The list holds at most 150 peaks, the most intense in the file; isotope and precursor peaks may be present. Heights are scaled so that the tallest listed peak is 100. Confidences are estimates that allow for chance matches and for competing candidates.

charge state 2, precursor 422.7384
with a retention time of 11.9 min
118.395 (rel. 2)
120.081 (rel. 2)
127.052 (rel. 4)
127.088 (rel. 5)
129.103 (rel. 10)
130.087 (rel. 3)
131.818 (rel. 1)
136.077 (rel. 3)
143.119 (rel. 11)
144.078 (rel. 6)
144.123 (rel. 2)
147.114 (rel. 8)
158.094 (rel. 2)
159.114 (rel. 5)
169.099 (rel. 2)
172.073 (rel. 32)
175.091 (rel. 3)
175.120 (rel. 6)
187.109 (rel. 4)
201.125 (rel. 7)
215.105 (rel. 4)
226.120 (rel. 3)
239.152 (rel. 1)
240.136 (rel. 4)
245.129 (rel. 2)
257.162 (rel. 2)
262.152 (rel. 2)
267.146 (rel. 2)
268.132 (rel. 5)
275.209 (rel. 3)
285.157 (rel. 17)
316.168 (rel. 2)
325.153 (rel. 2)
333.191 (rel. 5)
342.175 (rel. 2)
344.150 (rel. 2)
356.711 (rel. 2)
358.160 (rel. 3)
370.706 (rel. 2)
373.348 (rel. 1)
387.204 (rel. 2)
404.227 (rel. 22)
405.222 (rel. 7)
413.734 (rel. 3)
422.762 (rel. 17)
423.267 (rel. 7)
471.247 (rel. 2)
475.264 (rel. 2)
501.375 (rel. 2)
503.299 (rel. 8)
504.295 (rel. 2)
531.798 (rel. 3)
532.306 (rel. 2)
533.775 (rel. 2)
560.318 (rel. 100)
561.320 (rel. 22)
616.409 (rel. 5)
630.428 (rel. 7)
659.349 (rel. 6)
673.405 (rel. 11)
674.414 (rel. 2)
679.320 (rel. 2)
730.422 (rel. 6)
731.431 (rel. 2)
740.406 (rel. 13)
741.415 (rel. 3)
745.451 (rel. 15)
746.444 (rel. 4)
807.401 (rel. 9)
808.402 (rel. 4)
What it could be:
1) NGIGVAASR, 99%
Chemical formula: C34H61N13O12
Precursor error: +7.1 ppm
Matched intensity: 55%
Bonds covered: 8 of 8
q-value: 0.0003
Protein: Rossmann fold nucleotide-binding protein (C3Y92_14410, A0A4P6HMD9)
Neutral mass: 843.462 Da
Order not shown by the fragments: none
Peaks accounted for: 560.318 y6; 172.073 b2; 404.227 y4; 561.320 y6 M+1; 285.157 b3; 673.405 y7; 503.299 y5; 175.120 y1; 730.422 y8; 144.078 a2; 333.191 y3; 268.132 b3-NH3; 413.734 p-H2O^2; 245.129 y2-NH3; 257.162 a3; 674.414 y7 M+1; 325.153 b4-NH3; 267.146 b3-H2O; 731.431 y8 M+1; 342.175 b4; 262.152 y2; 356.711 y8-H2O^2; 387.204 y4-NH3; 158.094 y1-NH3

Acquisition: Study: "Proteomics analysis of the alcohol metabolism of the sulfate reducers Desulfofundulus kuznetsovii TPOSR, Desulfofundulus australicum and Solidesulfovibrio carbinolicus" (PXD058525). Conditions of this sample: material: cells; genotype: wild type; treatment: electron donor: methanol; dose: 20 mM; medium: sulfate basal medium with cobalt and vitamin B12; time: mid-exponential phase. For digestion, trypsin was used. Measured on Orbitrap Exploris 480 (HCD).